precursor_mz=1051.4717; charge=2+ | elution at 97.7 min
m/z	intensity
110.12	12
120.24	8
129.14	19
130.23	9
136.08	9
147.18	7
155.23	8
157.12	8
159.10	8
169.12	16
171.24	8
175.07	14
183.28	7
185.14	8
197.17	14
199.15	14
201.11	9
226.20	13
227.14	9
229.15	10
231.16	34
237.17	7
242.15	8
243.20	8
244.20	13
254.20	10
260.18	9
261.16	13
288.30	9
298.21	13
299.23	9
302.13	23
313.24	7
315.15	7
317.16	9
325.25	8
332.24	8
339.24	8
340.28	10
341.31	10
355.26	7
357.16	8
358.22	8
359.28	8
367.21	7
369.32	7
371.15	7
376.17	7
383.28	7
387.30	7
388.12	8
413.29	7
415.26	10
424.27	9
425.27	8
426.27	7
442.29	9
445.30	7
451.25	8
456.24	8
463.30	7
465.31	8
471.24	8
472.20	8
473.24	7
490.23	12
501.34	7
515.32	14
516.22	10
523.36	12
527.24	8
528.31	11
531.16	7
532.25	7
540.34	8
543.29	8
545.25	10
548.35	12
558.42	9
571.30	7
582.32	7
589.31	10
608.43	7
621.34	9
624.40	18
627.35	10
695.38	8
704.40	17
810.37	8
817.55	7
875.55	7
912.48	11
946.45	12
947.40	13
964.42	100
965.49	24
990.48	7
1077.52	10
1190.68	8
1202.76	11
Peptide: DDAMGMQYLIPGWTFDNK [0.99]
Mods: none | Elemental formula: C94H136N22O29S2 | Monoisotopic mass: 2100.9285 Da | Share of listed intensity explained: 35% | Bonds covered: 13 of 17
Matched peaks: 964.42 -> y8; 231.16 -> b2; 965.49 -> y8 M+1; 302.13 -> b3; 129.14 -> y1-H2O; 624.40 -> y5; 261.16 -> y2; 244.20 -> y2-NH3; 523.36 -> y4; 490.23 -> b5; 912.48 -> b8; 415.26 -> b4-H2O; 1077.52 -> y9; 136.08 -> imm(Y); 621.34 -> b6; 159.10 -> imm(W); 1190.68 -> y10; 120.24 -> imm(F); 358.22 -> y3-H2O; 810.37 -> y6; 376.17 -> y3; 147.18 -> y1

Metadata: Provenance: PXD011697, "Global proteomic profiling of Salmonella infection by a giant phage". Origin (species): Salmonella phage SPN3US. Sample details: material: cells; medium: M9CA medium with glucose. Proteolysis: trypsin. The instrument was Orbitrap Fusion Lumos. Fragments were measured at unit resolution, so match them within 0.5 m/z.